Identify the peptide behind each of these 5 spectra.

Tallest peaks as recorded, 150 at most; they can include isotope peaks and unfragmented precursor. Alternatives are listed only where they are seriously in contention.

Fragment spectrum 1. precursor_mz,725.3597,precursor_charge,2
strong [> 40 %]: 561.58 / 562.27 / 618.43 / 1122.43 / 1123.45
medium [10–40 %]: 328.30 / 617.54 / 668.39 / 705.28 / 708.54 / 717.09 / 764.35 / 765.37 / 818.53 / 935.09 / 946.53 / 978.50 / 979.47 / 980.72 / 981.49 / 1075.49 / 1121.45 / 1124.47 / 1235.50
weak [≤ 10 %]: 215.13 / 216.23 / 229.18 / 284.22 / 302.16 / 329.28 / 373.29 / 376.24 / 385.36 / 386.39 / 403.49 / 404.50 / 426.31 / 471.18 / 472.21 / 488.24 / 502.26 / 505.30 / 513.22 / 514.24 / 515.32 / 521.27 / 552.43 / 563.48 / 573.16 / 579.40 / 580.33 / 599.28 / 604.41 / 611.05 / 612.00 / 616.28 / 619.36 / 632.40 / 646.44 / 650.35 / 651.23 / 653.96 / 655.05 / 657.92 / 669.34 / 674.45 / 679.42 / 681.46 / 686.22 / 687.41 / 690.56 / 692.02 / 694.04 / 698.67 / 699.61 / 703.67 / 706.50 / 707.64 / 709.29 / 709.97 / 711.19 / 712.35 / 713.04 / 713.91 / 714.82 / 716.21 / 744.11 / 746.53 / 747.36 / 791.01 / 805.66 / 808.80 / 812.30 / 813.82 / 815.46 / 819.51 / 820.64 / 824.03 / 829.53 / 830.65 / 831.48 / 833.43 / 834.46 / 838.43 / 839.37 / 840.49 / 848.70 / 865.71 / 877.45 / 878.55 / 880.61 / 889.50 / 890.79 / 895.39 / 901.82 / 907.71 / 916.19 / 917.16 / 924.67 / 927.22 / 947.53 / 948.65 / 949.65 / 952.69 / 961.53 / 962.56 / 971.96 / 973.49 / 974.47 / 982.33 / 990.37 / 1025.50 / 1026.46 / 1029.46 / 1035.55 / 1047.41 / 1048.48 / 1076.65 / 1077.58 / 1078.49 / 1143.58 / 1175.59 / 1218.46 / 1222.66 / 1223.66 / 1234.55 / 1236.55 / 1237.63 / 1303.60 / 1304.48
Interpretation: DADAVTLFDVQQK
P(correct): 90%
Also possible: none found
Matched intensity: 16% | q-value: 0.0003 | Residues the ladder does not order: D1-D3, A4-V5
What each peak is:
  302.16 b3
  472.21 b5
  502.26 y4
  573.16 b6
  599.28 y5-H2O
  617.54 y5
  686.22 b7
  687.41 b7+i
  764.35 y6
  765.37 y6+i
  815.46 b8-H2O
  833.43 b8
  834.46 b8+i
  877.45 y7
  878.55 y7+i
  961.53 y8-NH3
  978.50 y8
  979.47 y8+i
  1029.46 b10-H2O
  1047.41 b10
  1048.48 b10+i
  1175.59 b11
  1303.60 b12
  1304.48 b12+i

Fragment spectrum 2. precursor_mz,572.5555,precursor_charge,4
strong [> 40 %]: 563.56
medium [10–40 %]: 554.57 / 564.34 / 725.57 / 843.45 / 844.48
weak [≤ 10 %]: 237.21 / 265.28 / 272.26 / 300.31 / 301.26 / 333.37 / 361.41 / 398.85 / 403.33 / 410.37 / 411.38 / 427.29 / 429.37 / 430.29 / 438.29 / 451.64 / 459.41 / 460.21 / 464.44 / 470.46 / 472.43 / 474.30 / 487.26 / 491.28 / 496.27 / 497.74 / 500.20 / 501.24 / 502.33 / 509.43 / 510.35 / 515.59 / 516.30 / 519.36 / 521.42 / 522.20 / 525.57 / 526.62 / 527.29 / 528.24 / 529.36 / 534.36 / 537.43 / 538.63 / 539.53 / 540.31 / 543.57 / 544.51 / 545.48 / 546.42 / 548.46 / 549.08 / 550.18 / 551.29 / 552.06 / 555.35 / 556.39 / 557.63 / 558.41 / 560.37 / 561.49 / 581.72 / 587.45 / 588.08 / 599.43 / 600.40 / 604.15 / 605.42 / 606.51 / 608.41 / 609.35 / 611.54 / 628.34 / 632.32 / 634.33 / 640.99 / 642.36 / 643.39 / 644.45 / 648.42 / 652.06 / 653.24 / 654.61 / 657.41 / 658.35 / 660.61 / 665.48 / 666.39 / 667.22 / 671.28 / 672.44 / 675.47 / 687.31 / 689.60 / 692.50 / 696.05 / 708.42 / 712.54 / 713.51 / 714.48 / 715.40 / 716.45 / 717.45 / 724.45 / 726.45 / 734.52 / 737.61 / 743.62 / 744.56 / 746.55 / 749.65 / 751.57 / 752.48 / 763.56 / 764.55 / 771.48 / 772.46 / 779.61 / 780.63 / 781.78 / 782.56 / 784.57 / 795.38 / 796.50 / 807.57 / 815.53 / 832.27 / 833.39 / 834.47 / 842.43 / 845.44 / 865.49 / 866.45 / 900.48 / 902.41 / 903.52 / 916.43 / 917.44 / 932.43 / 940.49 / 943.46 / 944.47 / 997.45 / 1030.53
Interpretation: EINVAVVANPSHLEASGPVAQGK
P(correct): 99%
Also possible: none found
Matched intensity: 12% | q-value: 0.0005 | Residues the ladder does not order: E1-V4, A8-G17, P18-V19, A20-K23
What each peak is:
  403.33 y4
  527.29 b5
  554.57 y17^3
  599.43 y6
  600.40 y6+i
  611.54 y19^3
  725.57 b7
  726.45 b7+i

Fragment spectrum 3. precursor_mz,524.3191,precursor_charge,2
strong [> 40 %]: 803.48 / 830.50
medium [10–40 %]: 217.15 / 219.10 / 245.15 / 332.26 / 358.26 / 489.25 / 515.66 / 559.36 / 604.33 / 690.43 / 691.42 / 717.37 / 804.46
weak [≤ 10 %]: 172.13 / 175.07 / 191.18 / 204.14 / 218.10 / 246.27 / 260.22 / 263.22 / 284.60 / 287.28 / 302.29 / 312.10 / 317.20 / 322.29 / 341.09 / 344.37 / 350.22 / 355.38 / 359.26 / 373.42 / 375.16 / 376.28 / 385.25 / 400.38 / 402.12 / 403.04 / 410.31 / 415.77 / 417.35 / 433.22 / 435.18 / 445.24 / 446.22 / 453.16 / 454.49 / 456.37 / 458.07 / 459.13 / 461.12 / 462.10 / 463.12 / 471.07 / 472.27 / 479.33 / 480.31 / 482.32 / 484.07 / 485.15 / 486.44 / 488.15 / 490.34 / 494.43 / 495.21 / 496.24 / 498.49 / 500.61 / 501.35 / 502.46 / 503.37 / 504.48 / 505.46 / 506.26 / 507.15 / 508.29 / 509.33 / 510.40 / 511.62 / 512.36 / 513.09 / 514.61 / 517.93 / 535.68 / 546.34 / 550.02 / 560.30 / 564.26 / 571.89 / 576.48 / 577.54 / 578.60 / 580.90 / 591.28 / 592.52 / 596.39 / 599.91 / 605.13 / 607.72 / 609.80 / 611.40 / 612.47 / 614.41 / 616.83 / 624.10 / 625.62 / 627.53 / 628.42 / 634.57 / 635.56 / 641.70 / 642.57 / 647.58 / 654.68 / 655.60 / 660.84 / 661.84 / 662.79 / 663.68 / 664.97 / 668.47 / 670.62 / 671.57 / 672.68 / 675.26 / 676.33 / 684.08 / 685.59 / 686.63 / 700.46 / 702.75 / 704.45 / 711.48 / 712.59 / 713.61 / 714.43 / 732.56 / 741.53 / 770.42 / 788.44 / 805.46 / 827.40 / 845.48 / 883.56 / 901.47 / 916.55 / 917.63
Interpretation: MLIMSVLLK
P(correct): 99%
Also possible: none found
Matched intensity: 42% | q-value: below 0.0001 | Residues the ladder does not order: S5-V6
What each peak is:
  217.15 a2
  245.15 b2
  260.22 y2
  358.26 b3
  359.26 b3+i
  373.42 y3
  489.25 b4
  490.34 b4+i
  559.36 y5
  560.30 y5+i
  690.43 y6
  691.42 y6+i
  788.44 b7
  803.48 y7
  804.46 y7+i
  901.47 b8
  916.55 y8
  917.63 y8+i

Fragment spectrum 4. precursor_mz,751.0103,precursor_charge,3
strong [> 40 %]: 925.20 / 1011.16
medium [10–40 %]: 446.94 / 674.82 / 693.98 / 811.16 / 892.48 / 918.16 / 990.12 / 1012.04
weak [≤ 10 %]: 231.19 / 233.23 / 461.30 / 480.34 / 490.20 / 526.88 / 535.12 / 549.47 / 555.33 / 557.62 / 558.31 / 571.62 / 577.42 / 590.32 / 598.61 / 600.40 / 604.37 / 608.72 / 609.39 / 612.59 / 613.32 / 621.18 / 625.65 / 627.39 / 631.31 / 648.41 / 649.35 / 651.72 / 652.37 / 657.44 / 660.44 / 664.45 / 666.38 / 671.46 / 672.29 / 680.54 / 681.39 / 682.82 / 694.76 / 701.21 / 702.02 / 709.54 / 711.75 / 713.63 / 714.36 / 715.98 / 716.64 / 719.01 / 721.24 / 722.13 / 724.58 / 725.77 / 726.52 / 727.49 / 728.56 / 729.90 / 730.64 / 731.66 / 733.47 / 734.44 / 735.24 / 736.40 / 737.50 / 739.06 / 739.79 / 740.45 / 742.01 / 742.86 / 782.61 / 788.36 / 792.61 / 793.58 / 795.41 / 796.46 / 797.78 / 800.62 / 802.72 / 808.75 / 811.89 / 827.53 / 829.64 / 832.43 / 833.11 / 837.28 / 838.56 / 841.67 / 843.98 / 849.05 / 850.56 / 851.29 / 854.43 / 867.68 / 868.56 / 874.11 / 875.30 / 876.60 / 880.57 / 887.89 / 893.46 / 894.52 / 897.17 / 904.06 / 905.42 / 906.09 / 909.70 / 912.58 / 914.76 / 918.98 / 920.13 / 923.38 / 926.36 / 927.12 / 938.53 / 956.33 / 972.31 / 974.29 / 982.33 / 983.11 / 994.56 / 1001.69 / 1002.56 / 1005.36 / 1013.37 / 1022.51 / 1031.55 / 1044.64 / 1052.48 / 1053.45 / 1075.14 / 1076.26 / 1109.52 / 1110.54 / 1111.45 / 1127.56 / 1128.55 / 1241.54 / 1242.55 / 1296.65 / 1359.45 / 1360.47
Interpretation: TEGETLGHMWGC(cam)PFLETSAK
P(correct): 99%
Also possible: none found
Matched intensity: 22% | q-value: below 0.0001 | Residues the ladder does not order: T1-E2, G3-E4, G7-M9, G11-C12, P13-E16, T17-K20
What each peak is:
  446.94 y8^2
  613.32 b6-H2O
  680.54 b12^2
  811.16 y14^2
  867.68 y15^2
  892.48 y8
  893.46 y8+i
  918.16 y16^2
  923.38 b16^2
  956.33 b9
  1011.16 y18^2
  1109.52 y10
  1110.54 y10+i
  1359.45 b12
  1360.47 b12+i

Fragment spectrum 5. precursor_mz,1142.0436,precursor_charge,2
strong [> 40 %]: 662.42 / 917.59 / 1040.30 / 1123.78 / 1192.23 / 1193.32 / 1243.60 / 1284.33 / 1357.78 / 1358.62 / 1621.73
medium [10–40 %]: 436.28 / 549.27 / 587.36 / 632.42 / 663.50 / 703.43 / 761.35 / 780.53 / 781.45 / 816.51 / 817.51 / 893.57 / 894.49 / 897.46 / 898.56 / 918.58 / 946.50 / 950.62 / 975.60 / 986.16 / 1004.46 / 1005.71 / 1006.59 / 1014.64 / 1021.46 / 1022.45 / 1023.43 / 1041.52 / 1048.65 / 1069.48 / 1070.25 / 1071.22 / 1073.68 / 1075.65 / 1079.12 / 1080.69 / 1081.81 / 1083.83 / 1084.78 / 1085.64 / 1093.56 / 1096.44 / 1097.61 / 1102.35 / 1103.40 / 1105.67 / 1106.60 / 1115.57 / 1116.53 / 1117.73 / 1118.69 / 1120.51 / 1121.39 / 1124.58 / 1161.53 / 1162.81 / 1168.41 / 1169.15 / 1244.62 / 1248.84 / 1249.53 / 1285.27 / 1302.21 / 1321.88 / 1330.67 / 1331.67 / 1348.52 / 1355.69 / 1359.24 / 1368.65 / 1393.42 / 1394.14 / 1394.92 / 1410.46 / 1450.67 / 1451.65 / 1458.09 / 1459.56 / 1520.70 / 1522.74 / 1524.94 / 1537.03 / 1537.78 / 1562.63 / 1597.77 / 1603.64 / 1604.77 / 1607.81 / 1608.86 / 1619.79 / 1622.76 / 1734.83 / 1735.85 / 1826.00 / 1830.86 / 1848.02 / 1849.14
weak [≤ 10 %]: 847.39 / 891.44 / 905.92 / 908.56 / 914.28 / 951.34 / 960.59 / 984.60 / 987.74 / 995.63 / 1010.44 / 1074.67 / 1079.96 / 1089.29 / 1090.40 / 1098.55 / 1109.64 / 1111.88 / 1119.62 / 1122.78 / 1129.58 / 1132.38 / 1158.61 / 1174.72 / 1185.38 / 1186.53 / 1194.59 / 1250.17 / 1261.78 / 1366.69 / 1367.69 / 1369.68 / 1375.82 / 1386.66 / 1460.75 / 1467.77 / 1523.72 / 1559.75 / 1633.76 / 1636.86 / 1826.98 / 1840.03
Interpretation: NPVFSMSYNPAENAVLLC(cam)TR
P(correct): 99%
Also possible: none found
Matched intensity: 32% | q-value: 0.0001 | Residues the ladder does not order: N1-F4, S5-M6, P10-A11, N13-A14, C18-R20
What each peak is:
  436.28 y3
  549.27 y4
  662.42 y5
  663.50 y5+i
  761.35 y6
  908.56 b8-H2O
  946.50 y8
  1022.45 b9-H2O
  1023.43 b9-NH3
  1040.30 b9
  1075.65 y9
  1120.51 b10-NH3
  1243.60 y11
  1244.62 y11+i
  1357.78 y12
  1358.62 y12+i
  1520.70 y13
  1522.74 b14
  1523.72 b14+i
  1603.64 b15-H2O
  1607.81 y14
  1608.86 y14+i
  1621.73 b15
  1622.76 b15+i
  1734.83 b16
  1735.85 b16+i
  1826.00 y16
  1826.98 y16+i
  1830.86 b17-NH3
  1848.02 b17
  1849.14 b17+i

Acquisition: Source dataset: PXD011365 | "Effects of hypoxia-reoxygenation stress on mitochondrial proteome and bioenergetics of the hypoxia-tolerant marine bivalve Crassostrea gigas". The sample originates from Magallana gigas. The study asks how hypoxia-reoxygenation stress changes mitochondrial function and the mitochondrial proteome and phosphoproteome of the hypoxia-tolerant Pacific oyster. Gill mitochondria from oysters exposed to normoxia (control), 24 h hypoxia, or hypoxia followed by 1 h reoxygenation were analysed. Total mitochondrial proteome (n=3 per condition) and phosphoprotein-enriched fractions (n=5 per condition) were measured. The proteins underwent trypsin digestion. MS2 resolution: low (0.5 m/z tolerance).